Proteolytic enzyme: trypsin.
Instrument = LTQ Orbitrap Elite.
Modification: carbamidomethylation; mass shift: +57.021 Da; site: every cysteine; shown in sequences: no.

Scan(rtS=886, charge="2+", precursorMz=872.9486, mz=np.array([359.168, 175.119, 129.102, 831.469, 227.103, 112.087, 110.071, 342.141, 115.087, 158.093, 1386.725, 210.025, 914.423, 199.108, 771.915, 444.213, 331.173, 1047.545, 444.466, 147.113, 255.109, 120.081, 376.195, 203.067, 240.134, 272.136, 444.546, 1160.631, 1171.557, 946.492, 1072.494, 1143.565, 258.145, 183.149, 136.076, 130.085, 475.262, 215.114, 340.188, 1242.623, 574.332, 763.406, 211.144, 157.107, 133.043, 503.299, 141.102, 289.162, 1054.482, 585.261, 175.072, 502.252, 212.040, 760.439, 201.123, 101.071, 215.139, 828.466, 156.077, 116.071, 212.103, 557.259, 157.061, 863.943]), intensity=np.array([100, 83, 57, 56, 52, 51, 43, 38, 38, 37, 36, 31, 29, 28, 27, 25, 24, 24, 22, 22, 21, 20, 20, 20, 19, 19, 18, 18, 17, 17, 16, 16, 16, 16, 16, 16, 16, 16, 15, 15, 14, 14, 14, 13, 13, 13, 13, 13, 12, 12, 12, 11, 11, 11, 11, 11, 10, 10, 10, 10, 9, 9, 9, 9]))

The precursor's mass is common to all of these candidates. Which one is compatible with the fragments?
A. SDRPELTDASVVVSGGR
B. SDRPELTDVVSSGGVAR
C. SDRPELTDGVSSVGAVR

A
Totals of matched b and y ions: 18 for A, 11 for B and 11 for C.

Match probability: 0.99
Fragment ions: 359.168 (b3), 175.119 (y1), 831.469 (y9), 227.103 (PE internal), 112.087 (imm R-NH3), 342.141 (b3-NH3), 158.093 (y1-NH3), 1386.725 (y14), 914.423 (b8), 199.108 (PE-CO internal), 771.915 (y15^2), 331.173 (a3), 1047.545 (y11), 376.195 (y4), 203.067 (b2), 240.134 (ASV-H2O internal), 272.136 (y3-NH3), 1160.631 (y12), 1171.557 (b11), 946.492 (y10), 1072.494 (b10), 1143.565 (a11), 258.145 (ASV internal), 475.262 (y5), 215.114 (y2-NH3), 340.188 (PEL internal), 574.332 (y6), 763.406 (y15-NH3^2), 157.107 (y1-H2O), 289.162 (y3), 1054.482 (b10-H2O), 585.261 (b5), 175.072 (a2), 760.439 (y8), 215.139 (LT internal), 863.943 (precursor-H2O^2)